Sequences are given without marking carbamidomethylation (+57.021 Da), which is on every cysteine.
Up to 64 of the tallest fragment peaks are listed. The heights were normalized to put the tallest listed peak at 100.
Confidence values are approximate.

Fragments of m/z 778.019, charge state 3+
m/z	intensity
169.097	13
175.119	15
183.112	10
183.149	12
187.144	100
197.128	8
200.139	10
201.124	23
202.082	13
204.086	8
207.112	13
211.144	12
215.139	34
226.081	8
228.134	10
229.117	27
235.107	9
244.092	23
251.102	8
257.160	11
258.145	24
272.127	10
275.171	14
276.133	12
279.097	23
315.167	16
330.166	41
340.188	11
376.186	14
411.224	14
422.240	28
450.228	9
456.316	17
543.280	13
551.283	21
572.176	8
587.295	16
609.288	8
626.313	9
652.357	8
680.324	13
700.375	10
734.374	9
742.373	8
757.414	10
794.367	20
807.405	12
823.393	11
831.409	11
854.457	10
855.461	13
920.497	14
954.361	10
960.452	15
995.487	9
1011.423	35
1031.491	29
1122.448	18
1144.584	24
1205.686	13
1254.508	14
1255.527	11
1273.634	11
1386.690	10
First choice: TLDLSNLSAYDQGCNEEFQK (50%); alternatively TLDLSNISAYDQGCNEEFQK (50%)
Neutral mass: 2331.035 Da
Fragment ions (first sequence):
275.171: y2
422.240: y3
551.283: y4
680.324: y5
794.367: y6
1011.423: y8
1254.508: y10
215.139: b2
330.166: b3
757.414: b7
257.160: y2-H2O
258.145: y2-NH3
1122.448: y9-NH3
197.128: b2-H2O
626.313: b6-H2O
187.144: a2
315.167: LSN internal

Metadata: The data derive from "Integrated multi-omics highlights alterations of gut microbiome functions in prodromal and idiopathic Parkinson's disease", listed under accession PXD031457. Sample details: organism: human gut metagenome; material: feces. Proteolysis: trypsin. Run on Q Exactive HF.